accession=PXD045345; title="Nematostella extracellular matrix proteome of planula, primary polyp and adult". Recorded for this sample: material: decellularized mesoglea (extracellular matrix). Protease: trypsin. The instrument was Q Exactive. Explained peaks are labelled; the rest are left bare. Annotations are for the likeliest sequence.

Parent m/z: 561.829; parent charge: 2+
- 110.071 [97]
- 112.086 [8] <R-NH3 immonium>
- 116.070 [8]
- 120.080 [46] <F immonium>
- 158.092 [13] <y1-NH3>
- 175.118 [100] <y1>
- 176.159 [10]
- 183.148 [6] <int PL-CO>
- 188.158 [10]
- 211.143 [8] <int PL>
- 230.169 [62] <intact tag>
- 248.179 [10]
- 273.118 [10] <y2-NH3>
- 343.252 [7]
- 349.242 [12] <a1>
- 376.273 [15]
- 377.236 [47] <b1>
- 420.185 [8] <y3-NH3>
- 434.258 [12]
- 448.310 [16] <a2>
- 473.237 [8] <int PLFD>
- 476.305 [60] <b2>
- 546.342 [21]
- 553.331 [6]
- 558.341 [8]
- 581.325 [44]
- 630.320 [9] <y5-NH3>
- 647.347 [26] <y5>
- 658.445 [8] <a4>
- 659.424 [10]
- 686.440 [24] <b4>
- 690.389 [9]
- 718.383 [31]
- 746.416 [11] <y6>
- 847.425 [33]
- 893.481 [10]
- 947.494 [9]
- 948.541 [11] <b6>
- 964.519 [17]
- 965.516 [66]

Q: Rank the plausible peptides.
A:
1. (+229.16)-FVPLFDR, probability 0.95

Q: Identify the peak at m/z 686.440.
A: m/z 686.440 represents b4, namely the first 4 residues (FVPL), charge 1+.

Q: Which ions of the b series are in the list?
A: b1, b2, b4 and b6.

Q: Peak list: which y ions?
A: y1, y5 and y6.